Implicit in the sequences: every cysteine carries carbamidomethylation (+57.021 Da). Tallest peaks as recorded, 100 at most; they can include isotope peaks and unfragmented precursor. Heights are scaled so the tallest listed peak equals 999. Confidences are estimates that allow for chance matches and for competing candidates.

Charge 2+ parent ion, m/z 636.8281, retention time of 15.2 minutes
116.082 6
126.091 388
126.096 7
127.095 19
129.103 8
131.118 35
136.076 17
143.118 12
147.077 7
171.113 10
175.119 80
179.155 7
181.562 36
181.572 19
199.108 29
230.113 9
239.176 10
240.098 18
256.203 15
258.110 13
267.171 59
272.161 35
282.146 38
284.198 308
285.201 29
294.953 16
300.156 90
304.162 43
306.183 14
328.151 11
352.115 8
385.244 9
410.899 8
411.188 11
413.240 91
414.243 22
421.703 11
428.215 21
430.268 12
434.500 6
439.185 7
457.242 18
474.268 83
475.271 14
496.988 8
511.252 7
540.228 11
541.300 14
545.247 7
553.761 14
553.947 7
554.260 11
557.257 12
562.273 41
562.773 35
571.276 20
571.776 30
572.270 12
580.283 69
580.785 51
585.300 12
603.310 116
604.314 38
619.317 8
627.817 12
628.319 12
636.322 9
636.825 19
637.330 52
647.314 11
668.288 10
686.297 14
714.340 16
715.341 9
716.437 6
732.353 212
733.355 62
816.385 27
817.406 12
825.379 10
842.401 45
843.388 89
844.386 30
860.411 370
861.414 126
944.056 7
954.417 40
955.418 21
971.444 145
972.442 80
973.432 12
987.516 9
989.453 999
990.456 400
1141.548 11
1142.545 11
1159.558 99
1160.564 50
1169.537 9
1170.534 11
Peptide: LK(+42.01)EQEEK(+42.01)ER - highly likely
Theoretical neutral mass: 1271.6357 Da
Error: +4.6 ppm
Cleavages seen: 8 of 8
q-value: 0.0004
Source protein: Actin cytoskeleton-regulatory complex protein SLA1 (SLA1, P32790)
Taxon: Saccharomyces cerevisiae
Precursor neutral mass: 1271.642 Da
Explained peaks: 126.091 -> imm. K(ac)-17, 127.095 -> imm. K(ac)-17 isotope, 143.118 -> imm. K(ac), 175.119 -> y1, 230.113 -> internal EQ-28, 240.098 -> internal EQ-18, 256.203 -> a2, 258.110 -> internal EQ, 267.171 -> b2-17, 272.161 -> internal K(+42.01)E-28, 282.146 -> internal K(+42.01)E-18, 284.198 -> b2, 285.201 -> b2 isotope, 300.156 -> internal K(+42.01)E, 304.162 -> y2, 385.244 -> a3, 413.240 -> b3, 414.243 -> b3 isotope, 421.703 -> y6-18^2, 428.215 -> internal K(+42.01)EQ, 457.242 -> y3-17, 474.268 -> y3, 475.271 -> y3 isotope, 541.300 -> b4, 557.257 -> internal K(+42.01)EQE, 571.276 -> y8-18^2, 571.776 -> y8-17^2, 580.283 -> y8^2, 580.785 -> y8^2 isotope, 585.300 -> y4-18, 603.310 -> y4, 604.314 -> y4 isotope, 627.817 -> precursor-18^2, 628.319 -> precursor-18^2 isotope, 636.825 -> precursor^2, 714.340 -> y5-18, 715.341 -> y5-18 isotope, 732.353 -> y5, 733.355 -> y5 isotope, 842.401 -> y6-18, 843.388 -> y6-17, 844.386 -> y6-17 isotope, 860.411 -> y6, 861.414 -> y6 isotope, 971.444 -> y7-18, 972.442 -> y7-18 isotope, 989.453 -> y7, 990.456 -> y7 isotope, 1141.548 -> y8-18, 1142.545 -> y8-18 isotope, 1159.558 -> y8, 1160.564 -> y8 isotope

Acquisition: Organism(s): Saccharomyces cerevisiae. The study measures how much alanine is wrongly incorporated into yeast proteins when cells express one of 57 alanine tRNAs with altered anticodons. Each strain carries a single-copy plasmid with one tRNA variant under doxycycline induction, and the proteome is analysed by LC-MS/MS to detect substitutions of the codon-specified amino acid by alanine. Recorded for this sample: material: cells; medium: medium lacking leucine and uracil. The digestion used trypsin. The peptide ions were fragmented by HCD; the mass spectrometer was Orbitrap Eclipse.